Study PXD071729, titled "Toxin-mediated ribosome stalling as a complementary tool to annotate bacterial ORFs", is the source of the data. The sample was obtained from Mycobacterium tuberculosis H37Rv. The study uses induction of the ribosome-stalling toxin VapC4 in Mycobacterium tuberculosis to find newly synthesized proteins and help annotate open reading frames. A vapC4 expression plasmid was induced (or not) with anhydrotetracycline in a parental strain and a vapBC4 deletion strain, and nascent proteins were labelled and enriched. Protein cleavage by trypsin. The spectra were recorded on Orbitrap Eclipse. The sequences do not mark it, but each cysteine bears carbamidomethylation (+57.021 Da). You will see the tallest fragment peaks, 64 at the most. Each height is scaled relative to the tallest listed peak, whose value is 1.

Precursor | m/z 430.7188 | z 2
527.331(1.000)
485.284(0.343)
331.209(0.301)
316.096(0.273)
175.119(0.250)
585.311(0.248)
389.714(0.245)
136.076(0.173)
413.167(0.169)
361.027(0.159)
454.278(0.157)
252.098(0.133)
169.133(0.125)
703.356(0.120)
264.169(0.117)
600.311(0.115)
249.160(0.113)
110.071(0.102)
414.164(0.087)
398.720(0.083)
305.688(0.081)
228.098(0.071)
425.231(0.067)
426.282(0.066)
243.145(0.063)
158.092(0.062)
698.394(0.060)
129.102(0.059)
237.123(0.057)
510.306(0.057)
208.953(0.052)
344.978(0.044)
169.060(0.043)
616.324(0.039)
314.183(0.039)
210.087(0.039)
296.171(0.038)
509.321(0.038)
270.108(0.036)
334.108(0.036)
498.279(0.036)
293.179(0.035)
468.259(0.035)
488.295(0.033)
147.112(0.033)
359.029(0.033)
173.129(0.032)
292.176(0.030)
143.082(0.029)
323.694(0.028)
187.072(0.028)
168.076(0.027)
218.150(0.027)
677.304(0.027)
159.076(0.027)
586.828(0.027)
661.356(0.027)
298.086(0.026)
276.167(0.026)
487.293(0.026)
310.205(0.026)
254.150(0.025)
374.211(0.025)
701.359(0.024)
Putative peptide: EGM[Oxidation]PVGVR, probability 0.99
Molecular formula: C35H61N11O12S
Calculated mass: 859.4222 Da
Error: +1.0 ppm
Matched intensity: 39%
Bonds covered: 4 of 7
Species: Mycobacterium tuberculosis
Annotated peaks:
527.331(1.000) "y5"
485.284(0.343) "unknown"
331.209(0.301) "y3"
316.096(0.273) "b3-H2O"
175.119(0.250) "y1"
585.311(0.248) "unknown"
389.714(0.245) "unknown"
136.076(0.173) "unknown"
413.167(0.169) "unknown"
361.027(0.159) "unknown"
454.278(0.157) "unknown"
252.098(0.133) "unknown"
169.133(0.125) "unknown"
703.356(0.120) "unknown"
264.169(0.117) "y5++"
600.311(0.115) "unknown"
249.160(0.113) "unknown"
110.071(0.102) "unknown"
414.164(0.087) "unknown"
398.720(0.083) "precursor-CH4SO++"
305.688(0.081) "unknown"
228.098(0.071) "unknown"
425.231(0.067) "unknown"
426.282(0.066) "unknown"
243.145(0.063) "unknown"
158.092(0.062) "y1-NH3"
698.394(0.060) "unknown"
129.102(0.059) "unknown"
237.123(0.057) "unknown"
510.306(0.057) "y5-NH3"
208.953(0.052) "unknown"
344.978(0.044) "unknown"
169.060(0.043) "b2-H2O"
616.324(0.039) "unknown"
314.183(0.039) "y3-NH3"
210.087(0.039) "unknown"
296.171(0.038) "unknown"
509.321(0.038) "unknown"
270.108(0.036) "b3-CH4SO"
334.108(0.036) "b3"
498.279(0.036) "unknown"
293.179(0.035) "unknown"
468.259(0.035) "unknown"
488.295(0.033) "unknown"
147.112(0.033) "unknown"
359.029(0.033) "unknown"
173.129(0.032) "unknown"
292.176(0.030) "unknown"
143.082(0.029) "unknown"
323.694(0.028) "unknown"
187.072(0.028) "b2"
168.076(0.027) "unknown"
218.150(0.027) "unknown"
677.304(0.027) "unknown"
159.076(0.027) "a2"
586.828(0.027) "unknown"
661.356(0.027) "unknown"
298.086(0.026) "unknown"
276.167(0.026) "unknown"
487.293(0.026) "unknown"
310.205(0.026) "unknown"
254.150(0.025) "int PVG"
374.211(0.025) "unknown"
701.359(0.024) "unknown"